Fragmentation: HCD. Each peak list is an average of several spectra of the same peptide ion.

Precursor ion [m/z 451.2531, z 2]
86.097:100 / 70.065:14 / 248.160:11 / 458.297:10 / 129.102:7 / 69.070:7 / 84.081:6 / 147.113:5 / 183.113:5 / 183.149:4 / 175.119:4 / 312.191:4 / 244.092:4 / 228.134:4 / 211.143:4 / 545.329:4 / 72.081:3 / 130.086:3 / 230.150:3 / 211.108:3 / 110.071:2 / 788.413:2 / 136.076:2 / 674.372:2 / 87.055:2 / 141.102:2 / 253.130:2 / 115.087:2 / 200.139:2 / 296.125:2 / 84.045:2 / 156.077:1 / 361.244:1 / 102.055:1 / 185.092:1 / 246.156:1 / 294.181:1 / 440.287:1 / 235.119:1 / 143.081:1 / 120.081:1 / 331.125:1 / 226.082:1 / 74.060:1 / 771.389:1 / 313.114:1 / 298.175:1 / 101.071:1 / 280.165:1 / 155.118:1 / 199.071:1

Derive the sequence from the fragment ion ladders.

The precursor appears at m/z 451.2531 with charge 2+; its neutral mass is 900.492 Da.

The y ladder begins at 19.018 (water plus a proton) and is read from the C-terminus:
y1 147.113: +128.095 = K
y2 248.160: +101.047 = T
y3 361.244: +113.084 = L/I
y4 458.297: +97.053 = P
y5 545.329: +87.032 = S
y6 674.372: +129.043 = E
y7 788.413: +114.041 = N
The last y ion falls 113.09 short of MH+, which corresponds to L/I

Matched to INESPLTK, 900.492 Da calc. The masses do not tell L from I, so that choice is not read from the ladders.

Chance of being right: 0.99
What each peak is: imm. P 70.065, imm. T 74.060, imm. E-H2O 84.045, imm. K-NH3 84.081, imm. L/I 86.097, imm. N 87.055, imm. E 102.055, y1-H2O 129.102, y1-NH3 130.086, y1 147.113, internal PL-CO 183.149, internal SP 185.092, a2 200.139, b2-NH3 211.108, internal PL 211.143, internal NE-H2O 226.082, b2 228.134, y2-H2O 230.150, internal NE 244.092, y2 248.160, internal SPL-H2O 280.165, internal PLT-H2O 294.181, internal SPL 298.175, internal PLT 312.191, internal NES-H2O 313.114, internal NES 331.125, y3 361.244, y4-H2O 440.287, y4 458.297, y5 545.329, y6 674.372, y7-NH3 771.389, y7 788.413